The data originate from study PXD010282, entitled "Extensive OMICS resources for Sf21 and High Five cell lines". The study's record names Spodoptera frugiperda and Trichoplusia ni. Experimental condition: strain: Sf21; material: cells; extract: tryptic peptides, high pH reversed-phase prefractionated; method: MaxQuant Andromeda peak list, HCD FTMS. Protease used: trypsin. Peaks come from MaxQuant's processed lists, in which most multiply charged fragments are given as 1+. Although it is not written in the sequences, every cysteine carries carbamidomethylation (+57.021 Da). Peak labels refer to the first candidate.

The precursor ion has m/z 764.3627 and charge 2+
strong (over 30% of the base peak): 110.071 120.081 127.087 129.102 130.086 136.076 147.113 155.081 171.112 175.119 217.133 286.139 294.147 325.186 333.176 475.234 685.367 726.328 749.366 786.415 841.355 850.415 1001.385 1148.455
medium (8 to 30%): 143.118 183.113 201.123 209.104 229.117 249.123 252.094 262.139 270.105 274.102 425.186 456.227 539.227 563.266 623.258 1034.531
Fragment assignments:
- 147.113: y1
- 294.147: y2
- 425.186: y3
- 539.227: y4
- 749.366: y6
- 850.415: y7
- 171.112: b2
- 286.139: b3
- 129.102: y1-H2O
- 130.086: y1-NH3
- 475.234: y4-CH4SO
- 685.367: y6-CH4SO
- 786.415: y7-CH4SO
- 1034.531: y9-CH4SO
- 143.118: a2
- 325.186: internal-PIN
- 456.227: internal-PINM
- 120.081: imm. F
Proposed peptide: LGDGSTFTPINMM[+15.9949]K (strong, 90%) / LGDGSTFTPINM[+15.9949]MK (very weak, 5%)
The doubt is over which residue is modified.
Formula: C65H106N16O22S2
Calculated mass: 1526.7109 Da
Error: -0.0 ppm
Neutral mass: 1526.711 Da
Stretches of unproven order: L1-G2, G4-F7, P9-I10